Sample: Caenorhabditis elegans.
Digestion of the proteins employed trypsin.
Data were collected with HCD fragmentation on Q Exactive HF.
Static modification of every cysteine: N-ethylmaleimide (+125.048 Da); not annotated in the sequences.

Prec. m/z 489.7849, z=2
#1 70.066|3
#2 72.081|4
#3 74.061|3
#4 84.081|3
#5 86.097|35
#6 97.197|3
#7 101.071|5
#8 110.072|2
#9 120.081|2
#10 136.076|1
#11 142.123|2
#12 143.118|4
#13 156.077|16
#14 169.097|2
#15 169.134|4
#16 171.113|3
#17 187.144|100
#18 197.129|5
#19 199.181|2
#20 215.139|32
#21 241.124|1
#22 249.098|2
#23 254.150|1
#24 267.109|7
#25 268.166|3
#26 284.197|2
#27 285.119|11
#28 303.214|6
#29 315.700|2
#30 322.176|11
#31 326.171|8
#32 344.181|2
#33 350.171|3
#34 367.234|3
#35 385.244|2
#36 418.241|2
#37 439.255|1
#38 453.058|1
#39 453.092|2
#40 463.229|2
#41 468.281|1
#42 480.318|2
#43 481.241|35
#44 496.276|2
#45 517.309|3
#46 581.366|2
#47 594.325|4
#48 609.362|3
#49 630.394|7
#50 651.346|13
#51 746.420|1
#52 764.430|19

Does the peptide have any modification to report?
The answer is no.

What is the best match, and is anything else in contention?
TIIGLPVEH [0.99]

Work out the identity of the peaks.
Imm-P 70.066, Imm-V 72.081, a_1+ 74.061, Imm-L/I 86.097, Imm-H 110.072, internal IG-CO 143.118, y_1+ 156.077, internal IG 171.113, a_2+ 187.144, b_2-H2O+ 197.129, b_2+ 215.139, y_4++ 241.124, y_2-H2O+ 267.109, internal GLP 268.166, internal IIG 284.197, y_2+ 285.119, internal PVE 326.171, b_4-H2O+ 367.234, b_4+ 385.244, internal LPVE 439.255, y_4-H2O+ 463.229, b_5-H2O+ 480.318, y_4+ 481.241, y_5+ 594.325, y_6+ 651.346, y_7-H2O+ 746.420, y_7+ 764.430